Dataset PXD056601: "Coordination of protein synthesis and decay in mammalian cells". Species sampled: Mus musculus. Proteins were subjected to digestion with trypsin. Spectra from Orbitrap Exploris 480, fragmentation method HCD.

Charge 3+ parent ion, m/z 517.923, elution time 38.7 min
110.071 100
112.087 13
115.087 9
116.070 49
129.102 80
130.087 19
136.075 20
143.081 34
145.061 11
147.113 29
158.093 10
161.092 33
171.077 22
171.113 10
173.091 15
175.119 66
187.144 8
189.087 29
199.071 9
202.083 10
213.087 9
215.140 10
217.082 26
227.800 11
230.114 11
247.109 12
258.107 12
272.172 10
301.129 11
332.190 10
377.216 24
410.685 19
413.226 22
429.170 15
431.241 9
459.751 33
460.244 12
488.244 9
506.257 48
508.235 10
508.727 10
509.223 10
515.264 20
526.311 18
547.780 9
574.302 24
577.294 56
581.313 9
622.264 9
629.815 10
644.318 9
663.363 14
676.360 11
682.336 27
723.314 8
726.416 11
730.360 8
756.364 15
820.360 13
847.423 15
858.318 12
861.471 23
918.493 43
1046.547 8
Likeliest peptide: STSETQGPTHLTHR [99%]
Mods: none
Formula: C63H102N22O24
Monoisotopic mass: 1550.7437 Da
Share of listed intensity explained: 47%
Cleavages seen: 9 of 13
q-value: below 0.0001
Protein's organism: Mus musculus
Precursor neutral mass: 1550.747 Da
Ion assignments: [(110.071, "immonium H"), (112.087, "immonium R-NH3"), (158.093, "y(1)-NH3"), (161.092, "a(2)"), (171.077, "b(2)-H2O"), (175.119, "y(1)"), (187.144, "int LT-CO"), (189.087, "b(2)"), (199.071, "int SE-H2O"), (215.140, "int LT"), (217.082, "int SE"), (230.114, "int TQ"), (258.107, "b(3)-H2O"), (332.190, "y(5) 2+"), (413.226, "y(3)"), (431.241, "y(7) 2+"), (459.751, "y(8) 2+"), (515.264, "y(9)-NH3 2+"), (526.311, "y(4)"), (574.302, "y(10) 2+"), (629.815, "y(11)-H2O 2+"), (663.363, "y(5)"), (682.336, "y(12) 2+"), (861.471, "y(7)"), (918.493, "y(8)"), (1046.547, "y(9)")]